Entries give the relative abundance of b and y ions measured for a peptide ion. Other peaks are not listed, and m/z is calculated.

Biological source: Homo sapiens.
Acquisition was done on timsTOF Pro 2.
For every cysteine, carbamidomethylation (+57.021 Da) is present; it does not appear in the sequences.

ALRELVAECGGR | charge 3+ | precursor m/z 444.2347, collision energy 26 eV
289.16 96 y3
341.23 55 b3
449.19 100 y4
470.27 91 b4
550.28 12 b10(2+)
578.24 98 y5
583.36 99 b5
630.33 22 y11(2+)
649.27 60 y6
682.42 97 b6
748.34 24 y7
753.46 65 b7

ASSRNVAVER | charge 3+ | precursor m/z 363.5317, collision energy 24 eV
304.16 53 y2
403.23 100 y3
422.24 19 y7(2+)
516.25 81 b5
785.43 47 b8

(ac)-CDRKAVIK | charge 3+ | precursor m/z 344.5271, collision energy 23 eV
318.08 26 b2
337.16 26 b5(2+)
359.27 80 y3
386.69 36 b6(2+)
415.27 62 y7(2+)
474.18 31 b3
602.27 100 b4
673.31 78 b5
772.38 54 b6

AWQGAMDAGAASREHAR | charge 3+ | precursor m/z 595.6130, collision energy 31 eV
246.16 34 y2
258.12 24 b2
378.20 36 y6(2+)
383.21 19 y3
386.18 12 b3
443.20 13 b4
449.24 13 y8(2+)
477.75 38 y9(2+)
512.26 27 y4
513.27 56 y10(2+)
570.78 57 y11(2+)
636.30 40 y12(2+)
637.29 39 b13(2+)
668.36 11 y5
671.82 26 y13(2+)
700.33 43 y14(2+)
764.36 100 y15(2+)
826.43 13 y7
857.40 33 y16(2+)
1025.52 23 y10

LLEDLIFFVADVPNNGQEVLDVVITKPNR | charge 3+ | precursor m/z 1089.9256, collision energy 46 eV
356.22 58 b3
386.21 73 y3
471.24 73 b4
514.31 47 y4
521.31 19 y9(2+)
584.33 66 b5
615.36 46 y5
697.41 17 b6
728.44 42 y6
841.47 41 y15(2+)
844.48 17 b7
926.58 17 y8
947.01 100 y17(2+)
991.55 71 b8
996.55 95 y18(2+)
1041.61 47 y9
1054.06 37 y19(2+)
1089.58 37 y20(2+)
1090.62 37 b9
1139.11 85 y21(2+)
1154.69 78 y10
1212.65 42 y22(2+)
1276.68 19 b11
1286.18 85 y23(2+)
1342.72 75 y24(2+)
1399.27 37 y25(2+)
1521.30 17 y27(2+)

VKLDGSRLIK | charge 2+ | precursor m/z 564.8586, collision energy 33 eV
260.20 13 y2
341.25 16 b3
529.38 11 y4
600.34 19 b6
616.41 7 y5
673.44 52 y6
756.44 14 b7
788.46 35 y7
869.52 43 b8
901.55 100 y8
982.60 30 b9
1029.64 7 y9

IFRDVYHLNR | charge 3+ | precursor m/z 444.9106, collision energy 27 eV
270.16 70 y4(2+)
289.16 54 y2
402.25 65 y3
532.29 80 b4
539.30 96 y4
610.32 100 y9(2+)
702.37 19 y5
794.42 44 b6
916.46 20 y7
931.48 22 b7

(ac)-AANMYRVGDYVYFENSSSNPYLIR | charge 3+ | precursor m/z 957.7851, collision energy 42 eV
288.20 31 y2
401.29 46 y3
430.18 53 b4
564.35 21 y4
575.80 33 y10(2+)
592.26 39 b10(2+)
593.24 21 b5
640.32 9 y11(2+)
641.80 74 b11(2+)
661.40 52 y5
713.85 100 y12(2+)
723.33 22 b12(2+)
749.34 51 b6
775.45 57 y6
848.41 20 b7
862.48 44 y7
905.43 44 b8
949.51 38 y8
961.92 40 b16(2+)
1020.46 44 b9
1036.54 21 y9
1150.59 9 y10
1154.50 41 b20(2+)
1183.52 21 b10
1279.63 42 y11
1282.59 43 b11
1426.70 10 y12
1445.65 20 b12

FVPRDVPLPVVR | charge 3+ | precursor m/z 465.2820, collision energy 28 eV
373.26 12 y3
470.31 100 y4
574.35 34 y10(2+)
583.39 10 y5
615.32 48 b5
680.45 12 y6
714.39 46 b6
811.45 45 b7

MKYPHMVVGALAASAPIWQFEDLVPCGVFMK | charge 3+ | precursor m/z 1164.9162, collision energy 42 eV
425.22 5 y3
581.31 24 y5
649.84 19 b12(2+)
685.36 31 b13(2+)
741.34 28 y6
764.39 26 b15(2+)
838.40 40 y7
937.46 23 y8
962.50 5 b18(2+)
983.48 26 y16(2+)
986.50 16 b8
1026.53 25 b19(2+)
1050.55 20 y9
1100.07 23 b20(2+)
1164.59 35 b21(2+)
1165.57 100 y10
1227.64 11 b11
1278.64 22 b23(2+)
1294.62 22 y11
1298.67 5 b12
1303.66 5 y24(2+)
1328.18 33 b24(2+)
1369.71 10 b13
1441.69 13 y12
1456.72 6 b26(2+)
1527.78 11 b15
1534.76 11 b28(2+)
1535.77 11 y28(2+)

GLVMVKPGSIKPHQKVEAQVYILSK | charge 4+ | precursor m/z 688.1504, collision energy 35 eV
270.18 79 b3
347.23 73 y3
401.22 31 b4
460.31 90 y4
500.29 76 b5
623.38 37 y5
722.44 15 y6
771.94 62 y13(2+)
820.46 100 y14(2+)
921.54 80 y8
1013.08 14 y18(2+)
1050.58 63 y9
1061.60 52 y19(2+)
1125.65 31 y20(2+)
1149.65 15 y10
1405.80 14 y12

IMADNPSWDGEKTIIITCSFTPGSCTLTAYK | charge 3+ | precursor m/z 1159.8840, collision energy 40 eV
310.18 48 y2
316.17 31 b3
381.21 55 y3
431.20 51 b4
482.26 76 y4
545.24 86 b5
549.27 70 y10(2+)
595.34 11 y5
599.79 56 y11(2+)
696.39 25 y6
723.32 28 b13(2+)
729.32 29 b7
796.86 38 y14(2+)
836.41 52 b15(2+)
847.38 51 y15(2+)
856.42 11 y7
892.95 46 b16(2+)
903.92 52 y16(2+)
915.40 27 b8
943.46 24 y8
943.47 41 b17(2+)
960.47 72 y17(2+)
1000.48 23 y9
1023.49 28 b18(2+)
1067.00 100 b19(2+)
1067.53 33 y19(2+)
1097.53 82 y10
1140.54 45 b20(2+)
1191.06 79 b21(2+)
1198.58 58 y11
1216.49 11 b11
1224.61 61 y22(2+)
1282.12 24 y23(2+)
1345.65 13 y12
1432.68 26 y13
1498.70 10 b27(2+)
1524.23 24 y27(2+)
1549.22 12 b28(2+)
1584.74 46 b29(2+)
1592.71 40 y14
1666.27 42 b30(2+)
1693.76 22 y15

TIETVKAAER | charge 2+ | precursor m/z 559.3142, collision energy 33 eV
215.14 92 b2
375.20 38 y3
446.24 99 y4
574.33 83 y5
673.40 100 y6
774.45 61 y7
903.49 31 y8

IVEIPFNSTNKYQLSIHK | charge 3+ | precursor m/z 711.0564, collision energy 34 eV
213.16 10 b2
284.17 53 y2
342.20 67 b3
455.29 53 b4
484.29 10 y4
597.37 50 y5
659.86 54 y11(2+)
725.43 10 y6
790.41 25 y13(2+)
838.94 100 y14(2+)
888.49 11 y7
895.48 24 y15(2+)
960.00 27 y16(2+)
1130.63 10 y9
1231.68 28 y10
1318.71 45 y11
1676.88 20 y14